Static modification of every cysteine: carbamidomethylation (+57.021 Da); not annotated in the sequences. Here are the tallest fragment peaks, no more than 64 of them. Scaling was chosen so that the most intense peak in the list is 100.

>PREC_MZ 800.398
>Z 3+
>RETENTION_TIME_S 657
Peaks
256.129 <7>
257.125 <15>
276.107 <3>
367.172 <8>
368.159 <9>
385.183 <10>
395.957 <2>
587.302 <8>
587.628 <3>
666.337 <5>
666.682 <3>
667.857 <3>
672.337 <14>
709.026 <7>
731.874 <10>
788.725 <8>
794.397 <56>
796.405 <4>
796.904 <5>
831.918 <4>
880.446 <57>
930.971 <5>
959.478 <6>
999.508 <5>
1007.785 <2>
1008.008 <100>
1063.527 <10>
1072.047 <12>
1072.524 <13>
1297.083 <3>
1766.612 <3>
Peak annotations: y19++ (1008.008), y16++ (880.446), parent-H2O+++ (794.397), b2 (257.125), y19+++ (672.337), y20++ (1072.047), b3 (385.183), y13++ (731.874), y20-NH3++ (1063.527), b3-NH3 (368.159), b3-H2O (367.172), PGT internal (256.129), y18++ (959.478), y17++ (930.971), y19-NH3++ (999.508), y14++ 13C (796.904), y14++ (796.405), y15++ (831.918), y11++ (667.857)
Best match: QQQPGTPAEGAPQQEQAQRPPR, probability 90%
Modifications: none
Molecular formula: C99H159N35O35
Theoretical neutral mass: 2398.1738 Da
Share of listed intensity explained: 85%
Source protein: OB-fold nucleic acid binding domain protein (MXAN_2808, Q1D8J8)
Residues: 384-405
Taxon: Myxococcus xanthus
Residues whose order the peaks leave open: G10-A11, P12-R22

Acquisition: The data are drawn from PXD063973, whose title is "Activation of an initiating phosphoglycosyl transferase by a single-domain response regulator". Species sampled: Myxococcus xanthus DK 1622. Recorded for this sample: strain: DK1622 background; material: cells. The digestion used trypsin. The peptide ions were fragmented by HCD; the mass spectrometer was Orbitrap Exploris 480.